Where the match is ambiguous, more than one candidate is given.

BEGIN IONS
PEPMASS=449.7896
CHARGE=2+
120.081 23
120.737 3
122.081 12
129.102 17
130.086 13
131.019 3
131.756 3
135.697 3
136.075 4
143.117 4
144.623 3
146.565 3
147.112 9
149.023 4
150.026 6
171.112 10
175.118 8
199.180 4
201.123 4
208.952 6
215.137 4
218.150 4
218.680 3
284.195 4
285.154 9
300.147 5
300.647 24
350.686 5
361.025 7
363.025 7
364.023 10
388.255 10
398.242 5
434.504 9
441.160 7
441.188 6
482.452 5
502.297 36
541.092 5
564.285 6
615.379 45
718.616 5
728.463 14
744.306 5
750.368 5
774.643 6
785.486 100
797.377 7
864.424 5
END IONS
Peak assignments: 147.112 y_1 | 218.150 y_2 | 388.255 y_4 | 502.297 y_5 | 615.379 y_6 | 728.463 y_7 | 785.486 y_8 | 171.112 b_2 | 284.195 b_3 | 129.102 y_1-H2O | 130.086 y_1-NH3 | 201.123 y_2-NH3 | 143.117 a_2 | 285.154 NVA internal | 398.242 GLLN internal
Potential peptides: {"LGLLNVAAK": "99%"}
Mods: none
Elemental formula: C41H75N11O11
Monoisotopic mass: 897.5648 Da
Intensity explained: 56%
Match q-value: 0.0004
Observed mass: 897.565 Da

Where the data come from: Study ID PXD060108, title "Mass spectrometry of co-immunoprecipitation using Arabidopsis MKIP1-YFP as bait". Source species: Arabidopsis thaliana. Recorded for this sample: strain: Col-0; extract: anti-YFP co-immunoprecipitate. The proteins were cleaved with trypsin. The experiment used Q Exactive as its mass spectrometer. Multiply charged fragments may be listed at their singly charged m/z, since the data were charge-deconvoluted.